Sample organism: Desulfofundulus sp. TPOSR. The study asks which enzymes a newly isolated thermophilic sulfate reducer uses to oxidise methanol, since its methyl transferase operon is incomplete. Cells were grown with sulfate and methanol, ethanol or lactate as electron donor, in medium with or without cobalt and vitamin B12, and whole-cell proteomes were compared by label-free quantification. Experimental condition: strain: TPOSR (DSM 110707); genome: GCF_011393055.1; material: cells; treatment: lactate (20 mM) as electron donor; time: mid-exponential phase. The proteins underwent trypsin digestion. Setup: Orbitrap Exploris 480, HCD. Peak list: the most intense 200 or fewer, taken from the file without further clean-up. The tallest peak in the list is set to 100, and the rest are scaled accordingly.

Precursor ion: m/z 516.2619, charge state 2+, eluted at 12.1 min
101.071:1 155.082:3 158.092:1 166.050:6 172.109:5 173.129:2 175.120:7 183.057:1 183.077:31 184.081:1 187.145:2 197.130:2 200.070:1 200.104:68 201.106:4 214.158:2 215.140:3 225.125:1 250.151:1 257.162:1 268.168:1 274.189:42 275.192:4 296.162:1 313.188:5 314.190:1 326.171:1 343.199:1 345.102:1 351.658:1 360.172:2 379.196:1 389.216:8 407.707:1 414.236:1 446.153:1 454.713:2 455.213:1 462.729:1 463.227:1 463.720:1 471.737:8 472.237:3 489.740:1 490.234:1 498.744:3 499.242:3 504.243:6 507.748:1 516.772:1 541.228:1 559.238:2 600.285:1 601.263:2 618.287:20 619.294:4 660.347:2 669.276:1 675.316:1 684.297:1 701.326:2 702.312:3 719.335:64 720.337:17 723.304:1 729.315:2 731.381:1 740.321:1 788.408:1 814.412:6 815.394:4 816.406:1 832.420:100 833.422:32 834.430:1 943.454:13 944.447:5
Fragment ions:
101.071	imm. Q
158.092	y1-17
172.109	a2
175.120	y1
183.077	b2-17
184.081	b2-17 M+1
187.145	internal LT-28
197.130	internal LT-18
200.104	b2
201.106	b2 M+1
215.140	internal LT
257.162	y2-17
274.189	y2
275.192	y2 M+1
296.162	b3-17
313.188	b3
314.190	b3 M+1
343.199	internal QLT
351.658	y6-17(2+)
360.172	y6(2+)
389.216	y3
407.707	y7-18(2+)
414.236	b4
446.153	internal TNDD
471.737	y8-18(2+)
472.237	y8-18(2+) M+1
504.243	y4
507.748	parent-17(2+)
601.263	y5-17
618.287	y5
619.294	y5 M+1
701.326	y6-18
702.312	y6-17
719.335	y6
720.337	y6 M+1
740.321	b7-18
814.412	y7-18
815.394	y7-17
832.420	y7
833.422	y7 M+1
834.430	y7 M+2
943.454	y8-17
Leading candidate: AQLTNDDVR 0.99
Elemental formula: C41H70N14O17; Theoretical neutral mass: 1030.5043 Da; Precursor mass error: +4.8 ppm; Intensity explained: 90%; Bond coverage: 7 of 8; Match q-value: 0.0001; Precursor neutral mass: 1030.509 Da